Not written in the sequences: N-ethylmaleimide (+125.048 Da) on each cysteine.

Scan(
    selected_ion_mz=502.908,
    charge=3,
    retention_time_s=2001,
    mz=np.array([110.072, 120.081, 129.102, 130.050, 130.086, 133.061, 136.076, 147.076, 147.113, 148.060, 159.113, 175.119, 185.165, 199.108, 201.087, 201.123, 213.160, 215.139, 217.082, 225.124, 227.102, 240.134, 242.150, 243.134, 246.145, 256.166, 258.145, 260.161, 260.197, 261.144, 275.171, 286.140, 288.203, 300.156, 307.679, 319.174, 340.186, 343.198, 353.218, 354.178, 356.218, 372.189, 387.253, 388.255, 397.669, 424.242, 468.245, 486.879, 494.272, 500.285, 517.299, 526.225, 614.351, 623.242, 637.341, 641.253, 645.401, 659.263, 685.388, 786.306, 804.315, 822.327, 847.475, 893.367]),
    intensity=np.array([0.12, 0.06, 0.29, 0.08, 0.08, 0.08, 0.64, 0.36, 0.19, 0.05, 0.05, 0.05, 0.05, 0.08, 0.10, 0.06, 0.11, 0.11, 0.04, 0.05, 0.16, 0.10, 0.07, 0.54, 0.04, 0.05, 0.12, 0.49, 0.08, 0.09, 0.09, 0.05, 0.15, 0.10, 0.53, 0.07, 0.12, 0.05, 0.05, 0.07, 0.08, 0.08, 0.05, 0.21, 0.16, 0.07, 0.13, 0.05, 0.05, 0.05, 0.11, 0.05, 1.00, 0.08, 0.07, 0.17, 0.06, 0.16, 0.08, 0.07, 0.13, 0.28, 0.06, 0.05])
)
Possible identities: {"EK(gg)GDDYAPELQK": "99%"}
Modified residues: a diglycine remnant of ubiquitin on K2; Elemental formula: C64H99N17O25; Intensity explained: 63%; Bond coverage: 8 of 11; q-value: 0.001; Neutral mass: 1505.702 Da; Termini: one end was not made by the enzyme; Stretches of unproven order: E1-K2, G3-D5
Annotation: 129.102 [y_1-H2O], 130.086 [y_1-NH3], 136.076 [Imm-Y], 147.113 [y_1], 199.108 [int. PE-CO], 215.139 [int. EL-CO], 225.124 [int. EL-H2O], 227.102 [int. PE], 242.150 [int. LQ], 243.134 [int. EL], 258.145 [y_2-NH3], 275.171 [y_2], 307.679 [y_5++], 340.186 [int. PEL], 343.198 [y_6++], 354.178 [b_2-H2O], 372.189 [b_2], 388.255 [y_3], 468.245 [int. PELQ], 517.299 [y_4], 526.225 [b_4-H2O], 614.351 [y_5], 641.253 [b_5-H2O], 659.263 [b_5], 685.388 [y_6], 804.315 [b_6-H2O], 822.327 [b_6], 893.367 [b_7]

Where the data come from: The sample was prepared from Caenorhabditis elegans. Conditions of this sample: material: whole worms; genotype: wild type; time: day 5 of adulthood; extract: diGly (K-ε-GG) peptide enrichment; treatment: vector RNAi (control). Protease for the digest: trypsin. The instrument in this experiment was Q Exactive HF; ions were fragmented by HCD.